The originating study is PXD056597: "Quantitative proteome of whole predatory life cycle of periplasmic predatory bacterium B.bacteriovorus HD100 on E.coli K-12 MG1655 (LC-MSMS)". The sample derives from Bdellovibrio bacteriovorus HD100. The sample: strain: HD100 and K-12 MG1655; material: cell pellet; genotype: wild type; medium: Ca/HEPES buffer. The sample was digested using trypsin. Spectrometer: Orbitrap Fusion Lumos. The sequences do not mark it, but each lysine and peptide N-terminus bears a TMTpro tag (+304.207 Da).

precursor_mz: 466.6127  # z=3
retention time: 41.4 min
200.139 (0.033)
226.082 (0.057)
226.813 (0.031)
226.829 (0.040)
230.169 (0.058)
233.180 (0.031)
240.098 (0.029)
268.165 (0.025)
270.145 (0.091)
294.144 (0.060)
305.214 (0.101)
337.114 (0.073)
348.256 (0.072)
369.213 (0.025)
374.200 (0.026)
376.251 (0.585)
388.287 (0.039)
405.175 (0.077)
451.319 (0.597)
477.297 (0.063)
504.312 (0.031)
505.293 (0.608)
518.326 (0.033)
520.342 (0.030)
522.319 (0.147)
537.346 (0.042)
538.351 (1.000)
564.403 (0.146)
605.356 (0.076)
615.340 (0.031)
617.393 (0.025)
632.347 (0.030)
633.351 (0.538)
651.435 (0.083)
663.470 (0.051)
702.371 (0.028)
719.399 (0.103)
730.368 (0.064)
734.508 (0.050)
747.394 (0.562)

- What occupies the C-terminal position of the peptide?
  Lysine, symbol K.

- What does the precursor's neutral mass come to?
  Taking the proton mass 1.00728 off the m/z and then multiplying by 3 gives 1396.816 Da.

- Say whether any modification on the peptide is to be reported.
  No, none to report.

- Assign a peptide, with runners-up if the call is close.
  AEQNLSK
Est. probability: 99%
Next best: none in contention

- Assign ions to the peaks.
  305.214 [intact tag], 348.256 [a1+], 376.251 [b1+], 451.319 [y1+], 477.297 [a2+], 505.293 [b2+], 520.342 [y2-H2O+], 538.351 [y2+], 605.356 [a3+], 615.340 [b3-H2O+], 633.351 [b3+], 651.435 [y3+], 719.399 [a4+], 730.368 [b4-NH3+], 747.394 [b4+]